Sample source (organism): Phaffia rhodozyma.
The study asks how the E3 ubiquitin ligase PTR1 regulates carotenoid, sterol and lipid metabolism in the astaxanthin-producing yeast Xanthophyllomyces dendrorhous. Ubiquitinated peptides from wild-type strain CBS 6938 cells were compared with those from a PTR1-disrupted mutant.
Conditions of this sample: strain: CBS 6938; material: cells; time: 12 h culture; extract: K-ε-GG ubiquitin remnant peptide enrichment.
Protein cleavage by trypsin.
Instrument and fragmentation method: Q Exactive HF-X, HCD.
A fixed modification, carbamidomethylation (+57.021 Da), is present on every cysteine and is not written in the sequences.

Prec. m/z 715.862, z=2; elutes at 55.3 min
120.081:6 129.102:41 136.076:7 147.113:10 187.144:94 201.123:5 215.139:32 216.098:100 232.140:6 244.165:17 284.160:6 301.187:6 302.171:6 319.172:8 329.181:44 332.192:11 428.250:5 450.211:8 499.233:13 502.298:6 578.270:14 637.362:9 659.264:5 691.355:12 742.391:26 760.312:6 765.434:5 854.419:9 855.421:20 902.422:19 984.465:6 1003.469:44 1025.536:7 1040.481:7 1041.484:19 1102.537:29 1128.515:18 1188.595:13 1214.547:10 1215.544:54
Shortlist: {"TNIVTCPACGLPK": 0.98}
Modified residues: only the fixed ones
Formula: C60H103N17O19S2
Theoretical neutral mass: 1429.7058 Da
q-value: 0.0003
From protein: Large ribosomal subunit protein bL32m (A0A0F7SI80)
Location: 90-102
Neutral mass: 1429.709 Da
Stretches of unproven order: T1-N2, P7-L11
Marked peaks: 129.102 (y1-H2O+), 147.113 (y1+), 216.098 (b2+), 244.165 (y2+), 301.187 (a3+), 329.181 (b3+), 428.250 (b4+), 499.233 (internal PACGL), 742.391 (y7+), 902.422 (y8+), 1003.469 (y9+), 1102.537 (y10+)
Looks chimeric with: TLSSGEYIQMSGR, charge 2, m/z 714.84; its peaks: 215.139 (b2+), 232.140 (y2+), 302.171 (b3+), 319.172 (y3+), 450.211 (y4+), 578.270 (y5+), 691.355 (y6+), 854.419 (y7+), 1040.481 (y9+), 1214.547 (y11+)